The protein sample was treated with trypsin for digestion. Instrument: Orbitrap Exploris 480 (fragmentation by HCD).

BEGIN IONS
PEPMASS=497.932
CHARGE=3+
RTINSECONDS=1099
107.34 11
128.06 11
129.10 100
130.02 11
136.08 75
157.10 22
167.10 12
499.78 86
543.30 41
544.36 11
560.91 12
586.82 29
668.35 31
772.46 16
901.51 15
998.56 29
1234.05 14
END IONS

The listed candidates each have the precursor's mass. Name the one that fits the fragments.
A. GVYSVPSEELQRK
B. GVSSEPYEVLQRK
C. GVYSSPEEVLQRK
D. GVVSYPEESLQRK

Answer: C

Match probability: 99%
Peaks accounted for:
129.10,a2
499.78,y8^2+
136.08,imm Y
543.30,y9^2+
668.35,y11^2+
998.56,y8
586.82,y10^2+
157.10,b2
901.51,y7
544.36,y4